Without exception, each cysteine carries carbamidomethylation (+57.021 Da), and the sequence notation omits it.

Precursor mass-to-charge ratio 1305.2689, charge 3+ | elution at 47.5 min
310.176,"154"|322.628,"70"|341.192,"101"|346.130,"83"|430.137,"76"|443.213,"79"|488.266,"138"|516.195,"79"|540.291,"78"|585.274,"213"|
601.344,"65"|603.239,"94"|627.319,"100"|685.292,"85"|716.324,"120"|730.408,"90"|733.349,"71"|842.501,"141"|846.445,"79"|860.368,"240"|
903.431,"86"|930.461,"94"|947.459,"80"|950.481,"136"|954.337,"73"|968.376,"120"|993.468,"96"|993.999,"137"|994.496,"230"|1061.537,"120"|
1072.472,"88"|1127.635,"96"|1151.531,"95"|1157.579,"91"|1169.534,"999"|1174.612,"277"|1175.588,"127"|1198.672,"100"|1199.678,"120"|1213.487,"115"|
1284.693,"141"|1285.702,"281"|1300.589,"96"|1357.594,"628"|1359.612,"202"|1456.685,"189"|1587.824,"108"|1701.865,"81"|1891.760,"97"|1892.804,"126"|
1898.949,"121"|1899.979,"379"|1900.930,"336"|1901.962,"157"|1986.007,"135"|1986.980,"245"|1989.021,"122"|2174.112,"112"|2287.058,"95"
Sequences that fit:
1. LLDYNNITNIYNITDEIGCSMVGMPGDCLSMVYK (0.90)
Elemental formula: C168H265N41O56S5 | Calculated monoisotopic mass: 3912.7752 Da | Precursor error: +2.5 ppm | Matched intensity: 40% | Neutral mass: 3912.785 Da | Residues the ladder does not order: L1-N6, T8-N9, Y11-I17, G18-M21, G26-L29, M31-V32, Y33-K34
Ions assigned: y2 310.176, internal PGDC 430.137, y4 540.291, y10^2 585.274, y5 627.319, b6-NH3 716.324, b6 733.349, b7 846.445, b8-NH3 930.461, b9 1061.537, y9 1072.472, y10-H2O 1151.531, b10-NH3 1157.579, y10 1169.534, b10 1174.612, y11 1300.589, y12 1357.594, y13 1456.685, y17 1891.760

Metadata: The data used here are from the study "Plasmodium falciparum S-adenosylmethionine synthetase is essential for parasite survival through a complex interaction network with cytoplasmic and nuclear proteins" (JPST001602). Sample details: organism: Plasmodium falciparum; strain: NF54; extract: streptavidin pull-down of biotinylated proteins; method: nanoLC-MS/MS Orbitrap Exploris 480 DDA positive mode. Protease used: trypsin. Fragment ions were generated by HCD.